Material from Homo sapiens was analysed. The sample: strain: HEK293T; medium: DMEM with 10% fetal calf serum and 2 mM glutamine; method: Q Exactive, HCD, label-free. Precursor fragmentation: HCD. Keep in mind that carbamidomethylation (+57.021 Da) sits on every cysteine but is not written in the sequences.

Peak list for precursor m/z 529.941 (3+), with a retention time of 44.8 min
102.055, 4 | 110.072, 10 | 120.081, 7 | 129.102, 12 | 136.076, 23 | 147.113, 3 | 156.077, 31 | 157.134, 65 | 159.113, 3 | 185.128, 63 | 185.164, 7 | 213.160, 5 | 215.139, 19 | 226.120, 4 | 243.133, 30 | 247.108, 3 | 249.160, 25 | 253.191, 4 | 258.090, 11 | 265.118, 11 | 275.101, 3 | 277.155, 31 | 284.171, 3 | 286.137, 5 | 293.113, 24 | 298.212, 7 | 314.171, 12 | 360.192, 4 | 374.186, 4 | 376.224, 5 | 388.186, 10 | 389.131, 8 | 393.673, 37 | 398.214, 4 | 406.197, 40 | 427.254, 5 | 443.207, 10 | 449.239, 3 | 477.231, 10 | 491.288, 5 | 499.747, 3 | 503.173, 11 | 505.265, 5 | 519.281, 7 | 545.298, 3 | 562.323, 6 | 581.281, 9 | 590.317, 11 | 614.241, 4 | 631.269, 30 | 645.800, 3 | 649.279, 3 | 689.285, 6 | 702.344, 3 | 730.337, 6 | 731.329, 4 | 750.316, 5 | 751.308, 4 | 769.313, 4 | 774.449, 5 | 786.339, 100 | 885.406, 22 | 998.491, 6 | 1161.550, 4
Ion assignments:
786.339,y6
157.134,a2
185.128,b2
406.197,internal LEY
393.673,y6^2
277.155,internal YI
156.077,y1
631.269,internal PCMNK
243.133,internal LE
249.160,internal YI-CO
293.113,internal EY
136.076,immonium Y
885.406,y7
215.139,internal LE-CO
314.171,internal ALE
503.173,internal PCMN
590.317,b5
258.090,internal PC
265.118,internal EY-CO
110.072,immonium H
477.231,internal ALEY
388.186,internal LEY-H2O
443.207,y7^2
581.281,y9^2
389.131,internal PCM
185.164,internal IV-CO
519.281,internal LEYI
298.212,b3
562.323,a5
689.285,y5
998.491,y8
376.224,internal YIV
427.254,b4
505.265,internal EYIV
213.160,internal IV
1161.550,y9
769.313,y6-NH3
102.055,immonium E
374.186,internal MNK
398.214,y3
645.800,y10^2
702.344,y11^2
499.747,y8^2
275.101,internal EY-H2O
284.171,y2
Top candidate: LALEYIVPCMNKH, 0.99
Mods: only the fixed ones | Chemical formula: C71H114N18O19S2 | Calculated monoisotopic mass: 1586.7949 Da | Intensity explained: 90% | Bonds covered: 10 of 12 | Protein match: Egl nine homolog 1 (EGLN1, Q9GZT9) | Location: 193-205 | Protein's organism: Homo sapiens | Observed mass: 1586.801 Da